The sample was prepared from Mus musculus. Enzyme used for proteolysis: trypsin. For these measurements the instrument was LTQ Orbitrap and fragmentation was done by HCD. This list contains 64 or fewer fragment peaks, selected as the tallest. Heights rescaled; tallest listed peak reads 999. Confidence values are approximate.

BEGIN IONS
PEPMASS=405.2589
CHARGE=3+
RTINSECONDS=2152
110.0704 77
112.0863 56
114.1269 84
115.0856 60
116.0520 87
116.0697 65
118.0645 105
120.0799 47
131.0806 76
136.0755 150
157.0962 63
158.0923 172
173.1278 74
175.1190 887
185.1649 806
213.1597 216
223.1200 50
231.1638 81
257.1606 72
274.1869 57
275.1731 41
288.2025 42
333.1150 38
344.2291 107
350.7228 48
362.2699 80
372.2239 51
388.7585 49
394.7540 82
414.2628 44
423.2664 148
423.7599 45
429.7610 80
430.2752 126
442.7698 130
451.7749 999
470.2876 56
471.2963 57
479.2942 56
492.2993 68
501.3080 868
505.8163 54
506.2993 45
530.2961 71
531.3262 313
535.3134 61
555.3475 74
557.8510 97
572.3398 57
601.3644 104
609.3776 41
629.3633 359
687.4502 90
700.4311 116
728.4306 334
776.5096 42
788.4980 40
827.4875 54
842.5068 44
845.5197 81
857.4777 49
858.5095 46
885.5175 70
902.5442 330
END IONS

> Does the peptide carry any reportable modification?
Yes: dimethylation on K7.

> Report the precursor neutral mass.
Using (m/z − 1.00728) × 3, the mass is 1212.755 Da.

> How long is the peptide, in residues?
The peptide is 12 residues long.

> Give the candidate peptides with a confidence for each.
- VLVGGTK[Dimethyl]TGVVR 0.90

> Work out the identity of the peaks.
175.12 = y1, 274.19 = y2, 430.28 = y4, 531.33 = y5, 687.45 = y6, 344.23 = y6(2+), 788.50 = y7, 394.75 = y7(2+), 845.52 = y8, 423.27 = y8(2+), 902.54 = y9, 451.77 = y9(2+), 501.31 = y10(2+), 557.85 = y11(2+), 213.16 = b2, 158.09 = y1-NH3, 257.16 = y2-NH3, 414.26 = y8-H2O(2+), 885.52 = y9-NH3, 442.77 = y9-H2O(2+), 492.30 = y10-H2O(2+), 185.16 = a2, 157.10 = int VG, 372.22 = int GGTK[Dimethyl], 112.09 = imm(R-NH3)

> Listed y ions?
y1, y2, y4, y5, y6, y7, y8, y9, y10 and y11.